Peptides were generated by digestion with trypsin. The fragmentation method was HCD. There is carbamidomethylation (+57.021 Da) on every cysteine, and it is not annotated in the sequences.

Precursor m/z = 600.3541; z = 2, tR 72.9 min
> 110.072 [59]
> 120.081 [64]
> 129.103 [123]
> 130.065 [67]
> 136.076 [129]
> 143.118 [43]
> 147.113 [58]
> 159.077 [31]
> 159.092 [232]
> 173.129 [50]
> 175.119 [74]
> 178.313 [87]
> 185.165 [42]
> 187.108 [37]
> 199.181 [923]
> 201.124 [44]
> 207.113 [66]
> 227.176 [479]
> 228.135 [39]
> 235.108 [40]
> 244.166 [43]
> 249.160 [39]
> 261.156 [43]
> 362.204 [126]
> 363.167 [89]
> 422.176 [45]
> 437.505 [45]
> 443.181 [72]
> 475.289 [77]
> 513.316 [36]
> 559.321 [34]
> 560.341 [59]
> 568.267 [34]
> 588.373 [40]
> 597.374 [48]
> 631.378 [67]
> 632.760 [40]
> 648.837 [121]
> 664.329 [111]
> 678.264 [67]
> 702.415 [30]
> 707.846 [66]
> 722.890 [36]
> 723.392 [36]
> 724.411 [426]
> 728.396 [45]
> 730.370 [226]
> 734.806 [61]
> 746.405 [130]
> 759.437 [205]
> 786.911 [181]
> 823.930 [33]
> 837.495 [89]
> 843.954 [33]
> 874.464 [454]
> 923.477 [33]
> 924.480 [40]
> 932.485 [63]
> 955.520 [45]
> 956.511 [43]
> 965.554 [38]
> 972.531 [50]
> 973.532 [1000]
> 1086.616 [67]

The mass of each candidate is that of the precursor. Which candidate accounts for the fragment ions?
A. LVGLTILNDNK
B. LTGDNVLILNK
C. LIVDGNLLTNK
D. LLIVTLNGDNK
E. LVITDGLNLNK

Answer: C (LIVDGNLLTNK).

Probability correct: 0.99
Annotated peaks:
147.113,y1
261.156,y2
362.204,y3
475.289,y4
588.373,y5
702.415,y6
759.437,y7
874.464,y8
973.532,y9
1086.616,y10
227.176,b2
129.103,y1-H2O
955.520,y9-H2O
956.511,y9-NH3
199.181,a2
228.135,int. NL
Probable second peptide in the scan: KACAHWSGHCCLWDASVQVK (4+), giving y5 560.341, b5 568.267, y6 631.378, y7 746.405, y8 932.485